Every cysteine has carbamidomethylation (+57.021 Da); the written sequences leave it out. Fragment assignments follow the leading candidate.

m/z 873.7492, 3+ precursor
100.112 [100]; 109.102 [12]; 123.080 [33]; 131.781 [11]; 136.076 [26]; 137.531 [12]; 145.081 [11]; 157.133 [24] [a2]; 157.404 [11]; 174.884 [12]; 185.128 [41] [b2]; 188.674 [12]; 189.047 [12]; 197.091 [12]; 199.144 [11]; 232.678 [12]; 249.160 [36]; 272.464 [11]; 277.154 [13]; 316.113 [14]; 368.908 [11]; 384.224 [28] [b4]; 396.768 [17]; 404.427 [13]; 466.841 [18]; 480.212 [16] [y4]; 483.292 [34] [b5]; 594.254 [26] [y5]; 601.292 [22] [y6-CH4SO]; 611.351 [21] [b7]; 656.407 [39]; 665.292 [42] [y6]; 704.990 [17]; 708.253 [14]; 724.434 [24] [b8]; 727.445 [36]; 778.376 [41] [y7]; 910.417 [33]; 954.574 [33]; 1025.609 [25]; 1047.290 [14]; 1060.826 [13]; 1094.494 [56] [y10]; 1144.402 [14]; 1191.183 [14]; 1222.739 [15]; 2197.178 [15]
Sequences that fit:
1. AIAQVGAISAGNDEEVGQMIANAM(+15.99)DK 0.90
Mods: oxidation on M24 | Protein: Chaperonin GroEL 1 (groEL1, Q05972) | Location: 142-167 | Protein's organism: Synechocystis sp. | Order not shown by the fragments: A1-I2, A3-Q4, G6-A7, S9-V16, G17-M19, A23-K26

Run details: Biological source: Synechocystis sp. PCC 6803. Sample details: strain: PCC 6803; material: cells; genotype: wild type with plasmid pVZ322S expressing Slr1079-3xFLAG; treatment: bait: Slr1079-3xFLAG; time: 24 h after rhamnose induction; medium: CD medium (high-density cultivation); extract: anti-FLAG co-immunoprecipitation eluate. Protein cleavage by trypsin. The spectra were recorded on Q Exactive HF. Fragments with a clear isotope pattern were recalculated as singly charged ions.